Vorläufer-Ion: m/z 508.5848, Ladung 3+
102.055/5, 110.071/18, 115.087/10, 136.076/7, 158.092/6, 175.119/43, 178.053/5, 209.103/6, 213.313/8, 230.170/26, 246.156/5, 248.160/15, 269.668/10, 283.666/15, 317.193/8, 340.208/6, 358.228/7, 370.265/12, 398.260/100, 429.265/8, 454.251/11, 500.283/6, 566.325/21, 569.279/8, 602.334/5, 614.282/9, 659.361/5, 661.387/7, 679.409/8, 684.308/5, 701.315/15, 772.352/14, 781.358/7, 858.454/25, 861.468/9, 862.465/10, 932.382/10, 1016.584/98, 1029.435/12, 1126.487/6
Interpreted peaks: 175.12 = y1, 246.16 = y2, 317.19 = y3, 454.25 = y4, 614.28 = y5, 701.32 = y6, 772.35 = y7, 932.38 = y8, 1029.44 = y9, 1126.49 = y10, 398.26 = b2, 158.09 = y1-17, 370.27 = a2, 209.10 = int HA, 110.07 = imm. H, 230.17 = cleaved tag
Likeliest peptide: (+229.16)-PAPPC(+57.02)ASC(+57.02)HAAR, probability 99%
Elemental formula: C60[13C]4H103N20[15N]O18S2 | Error: -0.7 ppm | Intensity explained: 49% | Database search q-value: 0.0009 | Taxon: Homo sapiens | Residues whose order the peaks leave open: P1-A2

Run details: The biological source of the sample is Homo sapiens. Sample details: material: esophageal biopsy; multiplexed: Barrett's esophagus, paired adjacent normal and non-Barrett's control biopsies. The proteins had been digested by trypsin. Instrument | Q Exactive HF-X. These are deconvoluted peaks, so an ion of higher charge, the precursor included, can appear at its 1+ m/z.